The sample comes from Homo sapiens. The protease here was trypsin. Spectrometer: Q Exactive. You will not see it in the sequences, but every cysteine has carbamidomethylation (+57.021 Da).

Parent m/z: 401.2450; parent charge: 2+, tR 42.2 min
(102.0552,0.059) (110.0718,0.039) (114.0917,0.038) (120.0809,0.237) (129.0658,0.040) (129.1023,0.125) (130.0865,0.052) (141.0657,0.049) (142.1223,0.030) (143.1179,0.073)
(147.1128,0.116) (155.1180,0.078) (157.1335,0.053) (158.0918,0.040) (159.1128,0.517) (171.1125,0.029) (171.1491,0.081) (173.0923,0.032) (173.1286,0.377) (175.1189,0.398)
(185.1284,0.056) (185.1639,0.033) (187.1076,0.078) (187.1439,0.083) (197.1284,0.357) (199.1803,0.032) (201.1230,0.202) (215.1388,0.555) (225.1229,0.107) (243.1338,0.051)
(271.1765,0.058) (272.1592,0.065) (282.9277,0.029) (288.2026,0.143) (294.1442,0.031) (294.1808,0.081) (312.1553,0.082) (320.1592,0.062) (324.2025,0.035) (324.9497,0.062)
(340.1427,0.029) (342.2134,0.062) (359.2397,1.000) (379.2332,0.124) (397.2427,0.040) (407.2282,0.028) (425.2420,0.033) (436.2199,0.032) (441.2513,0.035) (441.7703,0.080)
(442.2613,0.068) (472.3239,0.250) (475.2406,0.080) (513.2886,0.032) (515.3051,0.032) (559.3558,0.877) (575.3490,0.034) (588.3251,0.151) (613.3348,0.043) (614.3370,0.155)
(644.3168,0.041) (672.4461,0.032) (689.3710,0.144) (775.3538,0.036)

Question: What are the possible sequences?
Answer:
- ELSIAIR: 0.90
- EISLALR: 0.05
Mass alone cannot separate the I and L versions.

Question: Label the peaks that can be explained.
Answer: 175.12 (y1) | 288.20 (y2) | 359.24 (y3) | 472.32 (y4) | 559.36 (y5) | 672.45 (y6) | 243.13 (b2) | 158.09 (y1-NH3) | 271.18 (y2-NH3) | 342.21 (y3-NH3) | 225.12 (b2-H2O) | 312.16 (b3-H2O) | 425.24 (b4-H2O) | 102.06 (a1) | 215.14 (a2) | 157.13 (internal IA-CO) | 173.13 (internal LS-CO) | 185.13 (internal IA) | 201.12 (internal LS) | 272.16 (internal SIA)

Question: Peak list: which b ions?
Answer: b2.

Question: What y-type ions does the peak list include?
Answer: y1, y2, y3, y4, y5 and y6.

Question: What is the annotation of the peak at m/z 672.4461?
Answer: m/z 672.4461 is y6: the last 6 residues (LSIAIR), charge 1+.